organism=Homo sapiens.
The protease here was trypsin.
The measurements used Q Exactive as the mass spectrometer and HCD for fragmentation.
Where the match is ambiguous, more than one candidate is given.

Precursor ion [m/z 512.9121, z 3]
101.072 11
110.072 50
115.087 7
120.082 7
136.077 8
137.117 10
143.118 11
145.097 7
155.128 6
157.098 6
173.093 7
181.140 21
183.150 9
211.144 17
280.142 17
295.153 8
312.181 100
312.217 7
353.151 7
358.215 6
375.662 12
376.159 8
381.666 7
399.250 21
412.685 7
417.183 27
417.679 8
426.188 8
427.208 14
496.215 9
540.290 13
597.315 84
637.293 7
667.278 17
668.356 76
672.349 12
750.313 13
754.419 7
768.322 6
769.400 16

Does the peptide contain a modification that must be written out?
The answer is yes: a heavy SILAC label on R15.

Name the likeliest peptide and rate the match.
AAHSEGNTTAGLDMR[Label:13C(6)] [firm, 99%]

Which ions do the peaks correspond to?
110.072 (H immonium), 115.087 (a2), 145.097 (internal TA-CO), 173.093 (internal TA), 181.140 (y1), 280.142 (b3), 295.153 (y2-NH3), 312.181 (y2), 375.662 (b8-H2O^2), 376.159 (b8-NH3^2), 417.183 (internal GLDM), 426.188 (b9-H2O^2), 427.208 (y3), 496.215 (b5), 540.290 (y4), 597.315 (y5), 667.278 (b7), 668.356 (y6), 750.313 (b8-H2O), 768.322 (b8), 769.400 (y7)

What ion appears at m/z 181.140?
The signal at m/z 181.140 corresponds to y1, namely the last residue (R), charge 1+.

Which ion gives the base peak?
You are looking at y2 at m/z 312.181, which corresponds to the last 2 residues (MR), charge 1+.